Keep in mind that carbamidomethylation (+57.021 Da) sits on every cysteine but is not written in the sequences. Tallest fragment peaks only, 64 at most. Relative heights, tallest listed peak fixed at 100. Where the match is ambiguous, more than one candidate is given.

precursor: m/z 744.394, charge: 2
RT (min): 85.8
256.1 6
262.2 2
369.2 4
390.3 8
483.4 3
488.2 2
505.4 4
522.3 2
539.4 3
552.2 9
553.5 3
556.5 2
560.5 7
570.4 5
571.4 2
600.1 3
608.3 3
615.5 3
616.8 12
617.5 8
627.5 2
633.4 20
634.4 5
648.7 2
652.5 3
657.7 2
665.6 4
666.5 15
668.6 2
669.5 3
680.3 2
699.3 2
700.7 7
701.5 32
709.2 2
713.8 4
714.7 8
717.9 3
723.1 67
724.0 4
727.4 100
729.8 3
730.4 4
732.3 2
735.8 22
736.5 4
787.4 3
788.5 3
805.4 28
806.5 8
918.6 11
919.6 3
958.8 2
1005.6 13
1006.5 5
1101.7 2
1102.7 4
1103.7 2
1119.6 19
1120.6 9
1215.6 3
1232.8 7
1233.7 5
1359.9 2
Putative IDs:
1) (+43.01)-LVINSLGDQDSRK - 0.85
Modifications: carbamylation on the N-terminus; Calculated monoisotopic mass: 1486.7740 Da; Protein match: Histidine--tRNA ligase (hisS, O32039); Protein positions: 162-174; Protein's organism: Bacillus subtilis
Assigned peaks: {"b2": 256.1, "b3": 369.2, "y3": 390.3, "b4": 483.4, "y4": 505.4, "b5-H2O": 552.2, "b5-NH3": 553.5, "y10^2": 560.5, "b5": 570.4, "b5 isotope": 571.4, "y11^2": 616.8, "y5": 633.4, "y5 isotope": 634.4, "y12^2 or b6-NH3": 666.5, "y6-H2O": 730.4, "p-H2O^2": 735.8, "y7-H2O": 787.4, "y7": 805.4, "y7 isotope": 806.5, "y8": 918.6, "y8 isotope": 919.6, "y9": 1005.6, "y9 isotope": 1006.5, "y10-H2O": 1101.7, "y10": 1119.6, "y10 isotope": 1120.6, "y11-NH3": 1215.6, "y11": 1232.8, "y11 isotope": 1233.7}

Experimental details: The sample was taken from Bacillus subtilis subsp. subtilis str. 168. The sample: strain: 168 trp+; material: cells; extract: Lys-C digest; method: LTQ Orbitrap Elite, CID. Fragmentation by CID. Fragment tolerance: 0.5 m/z.